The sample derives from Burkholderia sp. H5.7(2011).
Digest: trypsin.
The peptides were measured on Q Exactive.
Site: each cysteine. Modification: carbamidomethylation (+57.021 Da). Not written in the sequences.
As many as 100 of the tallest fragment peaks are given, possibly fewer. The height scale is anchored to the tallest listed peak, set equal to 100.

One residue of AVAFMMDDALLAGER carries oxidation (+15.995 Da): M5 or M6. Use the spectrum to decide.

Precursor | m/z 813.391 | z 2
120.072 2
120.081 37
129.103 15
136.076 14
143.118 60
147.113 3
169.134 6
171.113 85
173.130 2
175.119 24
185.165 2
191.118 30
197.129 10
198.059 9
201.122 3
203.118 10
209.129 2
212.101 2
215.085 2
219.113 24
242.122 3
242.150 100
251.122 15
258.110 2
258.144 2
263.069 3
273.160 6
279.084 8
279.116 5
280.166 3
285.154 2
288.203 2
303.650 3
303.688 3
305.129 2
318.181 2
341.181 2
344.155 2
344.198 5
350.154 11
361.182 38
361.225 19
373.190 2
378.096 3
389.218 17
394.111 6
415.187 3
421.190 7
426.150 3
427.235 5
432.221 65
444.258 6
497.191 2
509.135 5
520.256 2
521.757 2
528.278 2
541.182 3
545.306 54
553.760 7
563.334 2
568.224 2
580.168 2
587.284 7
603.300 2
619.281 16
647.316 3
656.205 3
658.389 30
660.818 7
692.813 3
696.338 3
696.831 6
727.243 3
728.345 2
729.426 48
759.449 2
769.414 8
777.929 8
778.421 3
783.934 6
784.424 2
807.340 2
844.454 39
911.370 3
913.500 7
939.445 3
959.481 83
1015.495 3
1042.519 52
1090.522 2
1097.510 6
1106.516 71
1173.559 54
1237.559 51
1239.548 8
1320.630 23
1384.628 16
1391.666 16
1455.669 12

Modification at M6 explains b5 at 520.256, y10++ at 553.760 and y10 at 1106.516; modification at M5 does not. The peptide is AVAFMM(ox)DDALLAGER, with the modification on M6.

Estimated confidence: confident
Peak assignments: 242.15 = b3, 171.11 = b2, 959.48 = y9, 1106.52 = y10, 432.22 = y4, 143.12 = a2, 1173.56 = y11-CH4SO, 545.31 = y5, 1042.52 = y10-CH4SO, 1237.56 = y11, 729.43 = y7, 844.45 = y8, 361.18 = y3, 120.08 = Imm-F, 191.12 = int. AF-CO, 658.39 = y6, 175.12 = y1, 219.11 = int. AF, 1320.63 = y12-CH4SO, 361.23 = a4, 389.22 = b4, 1391.67 = y13-CH4SO, 1384.63 = y12, 619.28 = y11++, 251.12 = int. FM-CO, 1455.67 = y13, 350.15 = int. AFM, 279.08 = int. MM(ox), 660.82 = y12-CH4SO++, 553.76 = y10++, 587.28 = y11-CH4SO++, 394.11 = int. MM(ox)D, 509.14 = int. MM(ox)DD, 279.12 = int. FM, 263.07 = int. M(ox)D, 692.81 = y12++, 541.18 = int. FMM(ox)D, 426.15 = int. FMM(ox), 378.10 = int. M(ox)DD, 318.18 = int. VAF, 497.19 = int. AFMM(ox), 520.26 = b5, 258.11 = int. AGE, 603.30 = b6-CH4SO, 344.16 = y3-NH3, 528.28 = y5-NH3